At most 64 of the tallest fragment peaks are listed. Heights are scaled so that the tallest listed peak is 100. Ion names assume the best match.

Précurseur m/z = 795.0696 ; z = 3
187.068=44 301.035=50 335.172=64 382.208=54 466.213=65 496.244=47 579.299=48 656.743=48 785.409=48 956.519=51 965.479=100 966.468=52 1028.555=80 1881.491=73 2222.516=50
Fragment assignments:
335.17  y3 +GMK
466.21  y4 +M
579.30  y5 +L
965.48  y9
382.21  b4
956.52  b9
What it could be:
  LPGNLNISFAYVEGESLLMGMK [90%]
Mods: none
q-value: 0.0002
Protein match: Cysteine desulfurase IscS (iscS, A0A0K2GIC1)
Location: 298-319
Species: Nitrospira moscoviensis
Stretches of unproven order: L1-N4, L5-F9, A10-E13, G14-L17, G20-K22

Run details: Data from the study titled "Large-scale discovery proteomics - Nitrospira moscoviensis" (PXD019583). Species sampled: Nitrospira moscoviensis. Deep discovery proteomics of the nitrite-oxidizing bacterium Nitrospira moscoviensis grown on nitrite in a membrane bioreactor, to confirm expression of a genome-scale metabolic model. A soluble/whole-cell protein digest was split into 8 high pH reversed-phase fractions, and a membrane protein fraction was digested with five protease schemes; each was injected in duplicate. Sample conditions: run type: fraction series; strain: M-1; genome: NZ_CP011801.1; material: cells; medium: NOB mineral salts medium with nitrite; setting: membrane bioreactor, steady state; extract: soluble protein fraction, high pH reversed-phase fractionated; fraction: high pH fraction 2. The digest was prepared with trypsin. These spectra were measured on Q Exactive.